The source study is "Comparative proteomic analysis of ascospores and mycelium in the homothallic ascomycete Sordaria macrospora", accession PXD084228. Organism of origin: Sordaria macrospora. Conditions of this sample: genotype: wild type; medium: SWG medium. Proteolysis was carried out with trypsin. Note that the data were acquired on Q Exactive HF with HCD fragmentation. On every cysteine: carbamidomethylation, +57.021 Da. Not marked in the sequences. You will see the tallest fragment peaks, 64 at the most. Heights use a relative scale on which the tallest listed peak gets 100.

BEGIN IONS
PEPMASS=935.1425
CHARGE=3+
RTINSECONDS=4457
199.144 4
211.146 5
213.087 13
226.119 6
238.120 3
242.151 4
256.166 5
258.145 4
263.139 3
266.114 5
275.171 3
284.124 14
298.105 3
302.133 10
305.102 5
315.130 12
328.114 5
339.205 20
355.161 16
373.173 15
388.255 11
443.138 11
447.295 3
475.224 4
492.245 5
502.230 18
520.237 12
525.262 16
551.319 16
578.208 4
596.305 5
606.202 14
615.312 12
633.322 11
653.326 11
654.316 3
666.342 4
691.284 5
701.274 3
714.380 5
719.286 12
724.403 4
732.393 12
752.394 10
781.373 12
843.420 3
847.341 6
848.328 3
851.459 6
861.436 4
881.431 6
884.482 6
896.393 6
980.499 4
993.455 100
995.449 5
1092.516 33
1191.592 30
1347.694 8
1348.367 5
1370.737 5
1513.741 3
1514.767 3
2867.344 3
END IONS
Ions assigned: 199.14 is internal-VV | 211.15 is internal-PI | 213.09 is b2-18 | 242.15 is internal-IQ | 256.17 is internal-GVV | 258.15 is y2-17 | 275.17 is y2 | 284.12 is b3-18 | 302.13 is b3 | 315.13 is internal-QGE | 328.11 is internal-PDD | 339.21 is internal-PIQ | 355.16 is b4-18 | 373.17 is b4 | 388.26 is y3 | 443.14 is internal-PDDD | 492.25 is a5 | 502.23 is b5-18 | 520.24 is b5 | 551.32 is y4 | 596.31 is y10^2 | 606.20 is internal-PDDDY | 615.31 is b6-18 | 633.32 is b6 | 666.34 is y5 | 714.38 is b7-18 | 719.29 is internal-PDDDYL | 732.39 is b7 | 781.37 is y6 | 843.42 is b8-18 | 861.44 is b8 | 896.39 is y7 | 993.46 is y8 | 1092.52 is y9 | 1191.59 is y10 | 1347.69 is y12 | 1513.74 is b15
Proposed peptide: ETAAFIVEPIQGEAGVVVPDDDYLQK, very strong, 99%
Molecular formula: C126H195N29O43
Matched intensity: 78%
Cleavages seen: 17 of 25
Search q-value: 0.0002
Organism: Sordaria macrospora
Precursor neutral mass: 2802.406 Da